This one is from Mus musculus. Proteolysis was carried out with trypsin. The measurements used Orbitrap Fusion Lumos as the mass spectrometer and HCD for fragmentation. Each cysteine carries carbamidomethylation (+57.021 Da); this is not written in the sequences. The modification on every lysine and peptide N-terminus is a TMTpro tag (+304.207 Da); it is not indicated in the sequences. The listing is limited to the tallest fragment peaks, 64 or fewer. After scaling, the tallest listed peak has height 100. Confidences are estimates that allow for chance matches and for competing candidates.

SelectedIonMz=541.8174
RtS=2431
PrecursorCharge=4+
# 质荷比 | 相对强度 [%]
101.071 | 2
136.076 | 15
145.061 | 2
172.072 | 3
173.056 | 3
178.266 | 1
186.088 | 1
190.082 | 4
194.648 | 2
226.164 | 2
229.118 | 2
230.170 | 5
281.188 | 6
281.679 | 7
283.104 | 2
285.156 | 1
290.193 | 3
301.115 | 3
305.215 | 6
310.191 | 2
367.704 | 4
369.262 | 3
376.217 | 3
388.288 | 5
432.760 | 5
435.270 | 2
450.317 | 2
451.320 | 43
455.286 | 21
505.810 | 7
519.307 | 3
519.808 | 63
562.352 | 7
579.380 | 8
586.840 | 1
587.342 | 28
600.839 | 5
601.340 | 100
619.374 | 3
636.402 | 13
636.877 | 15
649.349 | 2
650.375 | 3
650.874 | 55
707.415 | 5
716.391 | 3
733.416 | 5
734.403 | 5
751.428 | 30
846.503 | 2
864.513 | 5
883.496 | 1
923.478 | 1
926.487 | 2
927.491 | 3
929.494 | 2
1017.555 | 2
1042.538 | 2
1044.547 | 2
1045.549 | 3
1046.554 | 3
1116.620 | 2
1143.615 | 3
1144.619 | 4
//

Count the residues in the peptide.
Its length is 11 residues.

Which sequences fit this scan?
KGDEYVIN[Deamidated]GQK
Estimated probability: 0.99

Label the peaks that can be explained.
101.071 (imm(Q)), 136.076 (imm(Y)), 145.061 (internal GD-CO), 173.056 (internal GD), 186.088 (internal GQ), 226.164 (y1++), 229.118 (internal IN[Deamidated]), 281.679 (y2-NH3++), 290.193 (y2++), 301.115 (internal N[Deamidated]GQ), 305.215 (whole tag), 310.191 (y3-NH3++), 367.704 (y4-NH3++), 369.262 (b1++), 376.217 (y4++), 432.760 (y5++), 451.320 (y1+), 455.286 (b3++), 519.808 (b4++), 562.352 (y2-NH3+), 579.380 (y2+), 601.340 (b5++), 619.374 (y3-NH3+), 636.402 (y3+), 650.874 (b6++), 707.415 (b7++), 733.416 (y4-H2O+), 734.403 (y4-NH3+), 751.428 (y4+), 864.513 (y5+)

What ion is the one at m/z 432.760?
That's y5++ at m/z 432.760, in other words the last 5 residues (INGQK), charge 2+.